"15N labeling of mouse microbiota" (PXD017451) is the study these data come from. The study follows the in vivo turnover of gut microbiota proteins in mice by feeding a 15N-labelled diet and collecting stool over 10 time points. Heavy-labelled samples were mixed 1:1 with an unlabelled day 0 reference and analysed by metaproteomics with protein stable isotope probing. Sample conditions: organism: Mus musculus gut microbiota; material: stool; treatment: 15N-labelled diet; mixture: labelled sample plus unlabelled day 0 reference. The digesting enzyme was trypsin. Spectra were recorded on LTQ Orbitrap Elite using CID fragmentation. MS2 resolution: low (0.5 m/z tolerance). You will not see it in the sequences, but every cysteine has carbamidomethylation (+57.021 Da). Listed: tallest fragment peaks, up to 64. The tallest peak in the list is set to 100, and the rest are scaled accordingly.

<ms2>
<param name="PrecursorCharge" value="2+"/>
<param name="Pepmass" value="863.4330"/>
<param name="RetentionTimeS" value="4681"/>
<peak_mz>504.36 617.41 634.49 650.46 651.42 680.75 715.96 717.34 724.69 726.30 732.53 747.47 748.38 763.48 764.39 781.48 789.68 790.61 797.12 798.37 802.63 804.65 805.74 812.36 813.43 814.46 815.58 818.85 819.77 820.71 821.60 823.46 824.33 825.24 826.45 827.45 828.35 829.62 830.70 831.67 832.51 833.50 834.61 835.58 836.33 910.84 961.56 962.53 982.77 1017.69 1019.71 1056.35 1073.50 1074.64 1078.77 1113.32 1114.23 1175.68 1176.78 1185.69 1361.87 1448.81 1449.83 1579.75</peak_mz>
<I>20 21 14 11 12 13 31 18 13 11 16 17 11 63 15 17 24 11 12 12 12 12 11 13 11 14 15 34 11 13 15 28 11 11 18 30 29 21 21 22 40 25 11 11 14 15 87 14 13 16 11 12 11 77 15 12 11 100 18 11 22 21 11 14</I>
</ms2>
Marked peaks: 504.36 y4 | 617.41 y5 +I | 732.53 y6 +D | 961.56 y8 +DN | 1074.64 y9 +L | 1175.68 y10 +T | 1361.87 y11 +W | 1448.81 y12 +S | 1579.75 b13 | 715.96 y12-H2O^2 | 747.47 b6-H2O | 962.53 y8 13C | 1176.78 y10 13C | 1449.83 y12 13C
Proposed sequence: YNSWTLDNDIMLIK
Conf.: near certain, 99%
Other contenders: n/a
Modified residues: none | Formula: C78H120N18O24S | Monoisotopic mass: 1724.8444 Da | Precursor mass error: +4.1 ppm | Intensity explained: 36% | Backbone bonds with an ion: 9 of 13 | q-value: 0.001